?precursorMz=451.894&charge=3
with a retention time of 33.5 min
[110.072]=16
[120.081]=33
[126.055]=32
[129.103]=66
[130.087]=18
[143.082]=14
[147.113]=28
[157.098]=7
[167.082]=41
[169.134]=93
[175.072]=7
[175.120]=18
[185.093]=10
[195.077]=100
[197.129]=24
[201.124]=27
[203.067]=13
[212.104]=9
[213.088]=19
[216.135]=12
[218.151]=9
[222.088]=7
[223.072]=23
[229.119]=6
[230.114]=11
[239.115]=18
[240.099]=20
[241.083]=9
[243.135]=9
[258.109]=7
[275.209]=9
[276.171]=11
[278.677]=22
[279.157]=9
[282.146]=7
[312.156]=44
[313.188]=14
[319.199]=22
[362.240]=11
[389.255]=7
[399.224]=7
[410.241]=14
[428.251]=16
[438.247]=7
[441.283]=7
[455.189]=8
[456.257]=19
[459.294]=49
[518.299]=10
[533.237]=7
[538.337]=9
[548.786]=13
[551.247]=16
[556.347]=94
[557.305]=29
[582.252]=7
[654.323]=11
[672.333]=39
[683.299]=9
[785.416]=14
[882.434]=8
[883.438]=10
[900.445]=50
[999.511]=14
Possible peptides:
#1 [+42.0106]-QSPVDIDTHTAK, 99%
Mods: acetylation on the N-terminus
Elemental formula: C57H92N16O22
Explained intensity: 40%
Protein's organism: Homo sapiens
Observed mass: 1352.660 Da
Marked peaks: 129.103 y1-18 | 900.445 y8 | 312.156 int(PVD) | 672.333 y6 | 557.305 y5 | 147.113 y1 | 201.124 y2-17 | 319.199 y3 | 240.099 b2-18 | 456.257 y4 | 130.087 y1-17 | 551.247 b5-18 | 110.072 H immonium | 999.511 y9 | 143.082 a1 | 785.416 y7 | 548.786 y10^2 | 230.114 a2 | 654.323 y6-18 | 279.157 y5^2 | 241.083 b2-17 | 218.151 y2 | 882.434 y8-18 | 455.189 int(DTHT) | 438.247 y4-18 | 258.109 b2

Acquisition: Taxonomy: Homo sapiens. Recorded for this sample: clinical group: histologically normal; time: adult; material: retina; extract: SDS-PAGE gel protein fractionation; method: gel fractionation, LTQ Orbitrap Elite; fraction: 18. The digesting enzyme was trypsin. Frag. method: HCD.